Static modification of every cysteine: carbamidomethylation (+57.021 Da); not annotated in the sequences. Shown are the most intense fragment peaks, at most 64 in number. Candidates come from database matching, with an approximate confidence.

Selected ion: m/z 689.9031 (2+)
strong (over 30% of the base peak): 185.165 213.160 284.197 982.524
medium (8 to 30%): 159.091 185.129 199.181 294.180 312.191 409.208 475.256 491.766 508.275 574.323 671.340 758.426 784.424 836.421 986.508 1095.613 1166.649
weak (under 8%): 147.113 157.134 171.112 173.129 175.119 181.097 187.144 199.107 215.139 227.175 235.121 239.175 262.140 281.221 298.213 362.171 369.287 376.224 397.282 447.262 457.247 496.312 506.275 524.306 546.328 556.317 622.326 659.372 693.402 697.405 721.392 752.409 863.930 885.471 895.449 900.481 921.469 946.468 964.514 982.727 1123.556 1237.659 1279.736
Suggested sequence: VLALPTLYVFDK [0.99]
PTMs: none; Formula: C68H107N13O17; Error: +0.6 ppm; Explained intensity: 80%; Backbone bonds with an ion: 11 of 11; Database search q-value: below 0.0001; Species: Bdellovibrio bacteriovorus; Neutral mass: 1377.792 Da; Residues whose order the peaks leave open: none
Annotation:
284.20 → b3
213.16 → b2
982.52 → y8
185.17 → a2
1166.65 → y10
475.26 → int PTLY
508.28 → y4
671.34 → y5
574.32 → int PTLYV
409.21 → y3
312.19 → int LPT
491.77 → y8(2+)
1095.61 → y9
294.18 → int LPT-H2O
185.13 → int LA
784.42 → y6
369.29 → a4
262.14 → y2
721.39 → int PTLYVF
199.11 → int PT
885.47 → y7
187.14 → int TL-CO
147.11 → y1
157.13 → int LA-CO
181.10 → int PT-H2O
964.51 → y8-H2O
215.14 → int TL
298.21 → int LAL
171.11 → int PT-CO
1279.74 → y11
376.22 → int LYV
362.17 → int VFD
397.28 → b4

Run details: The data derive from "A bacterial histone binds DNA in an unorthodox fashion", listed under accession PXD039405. The protease here was trypsin. Fragmentation by HCD.